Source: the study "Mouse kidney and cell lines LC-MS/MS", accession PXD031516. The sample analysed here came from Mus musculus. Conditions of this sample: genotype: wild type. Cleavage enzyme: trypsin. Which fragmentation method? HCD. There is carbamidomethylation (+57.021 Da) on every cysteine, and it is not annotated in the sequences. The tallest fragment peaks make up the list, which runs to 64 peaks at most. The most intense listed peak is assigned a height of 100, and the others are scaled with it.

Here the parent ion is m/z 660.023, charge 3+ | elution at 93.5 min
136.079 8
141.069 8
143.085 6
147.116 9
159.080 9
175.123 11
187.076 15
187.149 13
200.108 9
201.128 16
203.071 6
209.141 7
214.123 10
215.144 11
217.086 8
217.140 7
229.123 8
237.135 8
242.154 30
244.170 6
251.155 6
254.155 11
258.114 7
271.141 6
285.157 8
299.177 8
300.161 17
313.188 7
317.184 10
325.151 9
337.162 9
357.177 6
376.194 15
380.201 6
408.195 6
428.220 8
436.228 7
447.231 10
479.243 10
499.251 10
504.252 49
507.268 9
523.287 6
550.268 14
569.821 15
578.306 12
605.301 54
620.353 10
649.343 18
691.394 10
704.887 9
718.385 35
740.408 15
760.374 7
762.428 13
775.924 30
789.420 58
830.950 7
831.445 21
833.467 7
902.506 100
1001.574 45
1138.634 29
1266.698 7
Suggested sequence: ADLQAAAAQHVLALTGAGSGR, 99%
Chemical formula: C83H140N28O28 | Theoretical neutral mass: 1977.0392 Da | Backbone bonds with an ion: 13 of 20 | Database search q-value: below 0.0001 | From protein: Protein HGH1 homolog (Hgh1, Q8C3I8) | Protein positions: 40-60 | Observed mass: 1977.047 Da
What each peak is: 209.141 internal-HV-CO; 237.135 internal-HV; 271.141 internal-QAA; 285.157 internal-AAAA; 313.188 internal-LQA; 337.162 internal-AQH; 357.177 internal-DLQ; 376.194 y4; 436.228 internal-AQHV; 447.231 y5; 499.251 b5; 504.252 y6; 569.821 y12++; 605.301 y7; 704.887 y15++; 718.385 y8; 740.408 y16++; 775.924 y17++; 789.420 y9; 830.950 y18-H2O++; 831.445 y18-NH3++; 902.506 y10; 1001.574 y11; 1138.634 y12; 1266.698 y13